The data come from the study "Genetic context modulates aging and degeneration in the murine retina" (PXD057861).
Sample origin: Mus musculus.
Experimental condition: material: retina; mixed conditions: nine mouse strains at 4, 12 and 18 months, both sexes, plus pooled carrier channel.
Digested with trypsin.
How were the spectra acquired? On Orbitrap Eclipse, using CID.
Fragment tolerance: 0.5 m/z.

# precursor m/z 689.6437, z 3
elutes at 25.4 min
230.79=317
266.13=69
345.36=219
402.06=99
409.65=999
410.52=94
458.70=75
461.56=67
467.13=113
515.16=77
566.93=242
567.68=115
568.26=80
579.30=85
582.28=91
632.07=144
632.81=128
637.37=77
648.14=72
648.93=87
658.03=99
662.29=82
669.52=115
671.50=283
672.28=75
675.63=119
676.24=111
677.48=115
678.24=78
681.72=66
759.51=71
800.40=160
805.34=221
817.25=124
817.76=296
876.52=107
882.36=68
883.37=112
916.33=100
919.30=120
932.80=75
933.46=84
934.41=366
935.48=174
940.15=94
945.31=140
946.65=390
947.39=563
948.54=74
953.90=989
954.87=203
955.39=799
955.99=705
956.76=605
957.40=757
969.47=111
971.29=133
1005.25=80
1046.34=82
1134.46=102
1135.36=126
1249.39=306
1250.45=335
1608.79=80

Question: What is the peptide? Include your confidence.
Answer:
1. (+304.21)-EGGGAEEAEDEGGDRER	near certain, 99%

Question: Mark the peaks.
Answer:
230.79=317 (y3^2)
266.13=69 (unknown)
345.36=219 (y6^2)
402.06=99 (unknown)
409.65=999 (y7^2)
410.52=94 (unknown)
458.70=75 (unknown)
461.56=67 (unknown)
467.13=113 (y8^2)
515.16=77 (unknown)
566.93=242 (unknown)
567.68=115 (unknown)
568.26=80 (b9^2)
579.30=85 (unknown)
582.28=91 (unknown)
632.07=144 (y11^2 or y5)
632.81=128 (unknown)
637.37=77 (unknown)
648.14=72 (unknown)
648.93=87 (unknown)
658.03=99 (unknown)
662.29=82 (unknown)
669.52=115 (unknown)
671.50=283 (unknown)
672.28=75 (unknown)
675.63=119 (unknown)
676.24=111 (b5)
677.48=115 (unknown)
678.24=78 (unknown)
681.72=66 (unknown)
759.51=71 (unknown)
800.40=160 (y7-18)
805.34=221 (b6)
817.25=124 (unknown)
817.76=296 (y16^2)
876.52=107 (unknown)
882.36=68 (b15^2)
883.37=112 (unknown)
916.33=100 (b7-18 or y8-17)
919.30=120 (unknown)
932.80=75 (unknown)
933.46=84 (y8)
934.41=366 (b7)
935.48=174 (b7 13C)
940.15=94 (unknown)
945.31=140 (unknown)
946.65=390 (unknown)
947.39=563 (b16^2)
948.54=74 (unknown)
953.90=989 (unknown)
954.87=203 (unknown)
955.39=799 (unknown)
955.99=705 (unknown)
956.76=605 (unknown)
957.40=757 (unknown)
969.47=111 (unknown)
971.29=133 (unknown)
1005.25=80 (b8)
1046.34=82 (unknown)
1134.46=102 (b9)
1135.36=126 (unknown)
1249.39=306 (b10)
1250.45=335 (unknown)
1608.79=80 (unknown)

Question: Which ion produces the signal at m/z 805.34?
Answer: The ion observed at m/z 805.34 is b6. It represents the first 6 residues (EGGGAE), charge 1+.

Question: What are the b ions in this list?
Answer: b5, b6, b7, b8, b9, b10, b15 and b16.

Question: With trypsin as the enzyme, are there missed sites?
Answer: 1; cleavage was missed after R15.

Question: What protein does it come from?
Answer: A-kinase anchoring protein 17A (Akap17a, A0AAA9WW07), residues 658 to 674.